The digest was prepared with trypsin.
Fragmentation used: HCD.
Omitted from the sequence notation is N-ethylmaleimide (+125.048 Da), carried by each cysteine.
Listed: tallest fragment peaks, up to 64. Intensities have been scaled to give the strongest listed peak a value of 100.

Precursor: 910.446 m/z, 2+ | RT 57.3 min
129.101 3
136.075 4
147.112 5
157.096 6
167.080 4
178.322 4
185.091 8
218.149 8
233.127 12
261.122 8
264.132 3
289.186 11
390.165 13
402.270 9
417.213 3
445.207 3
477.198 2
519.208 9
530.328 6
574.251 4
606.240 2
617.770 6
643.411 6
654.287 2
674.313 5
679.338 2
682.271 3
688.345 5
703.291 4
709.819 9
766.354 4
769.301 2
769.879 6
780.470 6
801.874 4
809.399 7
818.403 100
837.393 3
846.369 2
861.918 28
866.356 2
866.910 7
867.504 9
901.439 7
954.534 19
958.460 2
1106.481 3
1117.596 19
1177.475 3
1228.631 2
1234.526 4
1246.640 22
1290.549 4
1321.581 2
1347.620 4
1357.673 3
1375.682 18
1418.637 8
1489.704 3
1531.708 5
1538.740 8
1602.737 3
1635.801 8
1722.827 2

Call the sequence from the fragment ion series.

The neutral mass of the precursor (m/z 910.446, 2+) is 1818.877 Da.

y-ion ladder, read starting at the C-terminus, from H2O plus a proton (19.018):
y1 147.112: +128.094 = K
y2 218.149: +71.037 = A
y3 289.186: +71.037 = A
y4 402.270: +113.084 = L/I
y5 530.328: +128.058 = Q
y6 643.411: +113.083 = L/I
y7 780.470: +137.059 = H
y8 867.504: +87.034 = S
y9 954.534: +87.030 = S
y10 1117.596: +163.062 = Y
y11 1246.640: +129.044 = E
y12 1375.682: +129.042 = E
y13 1538.740: +163.058 = Y
y14 1635.801: +97.061 = P
y15 1722.827: +87.026 = S
From: last y ion; to: whole peptide (MH+); difference: 97.06 = P

b fragments, read from the N-terminus, starting with one proton (1.007):
b2 185.091: +184.084 = a gap, perhaps P + S
b4 445.207: +260.116 = a gap, perhaps L/I + M(+15.99), or P + Y
b5 574.251: +129.044 = E
b6 703.291: +129.040 = E
b7 866.356: +163.065 = Y
b? 1177.475: +311.119 = unidentified residues
b? 1290.549: +113.074 = L/I
b? 1531.708: +241.159 = a gap, perhaps L/I + Q
b? 1602.737: +71.029 = A
Delta (MH+ - H2O - last b): 199.14 = a gap, perhaps A + K

PSPYEEYSSHLQLAAK matches; calculated mass 1818.879 Da. These steps cannot tell L from I.

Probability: 0.99
Labelled peaks: y1-H2O (129.101), imm Y (136.075), y1 (147.112), a2 (157.096), b2-H2O (167.080), b2 (185.091), y2 (218.149), internal PY-CO (233.127), internal PY (261.122), b3-H2O (264.132), y3 (289.186), internal PYE (390.165), y4 (402.270), a4 (417.213), b4 (445.207), internal SPYE (477.198), internal PYEE (519.208), y5 (530.328), b5 (574.251), y6 (643.411), y12-H2O++ (679.338), internal PYEEY (682.271), y12++ (688.345), b6 (703.291), b12++ (709.819), b13++ (766.354), internal PYEEYS (769.301), y13++ (769.879), y7 (780.470), b14++ (801.874), y14-H2O++ (809.399), y14++ (818.403), b15++ (837.393), y15++ (861.918), b7 (866.356), y8 (867.504), precursor-H2O++ (901.439), y9 (954.534), y10 (1117.596), b10 (1177.475), y11-H2O (1228.631), y11 (1246.640), b11 (1290.549), y12-H2O (1357.673), y12 (1375.682), b13 (1531.708), y13 (1538.740), b14 (1602.737), y14 (1635.801), y15 (1722.827)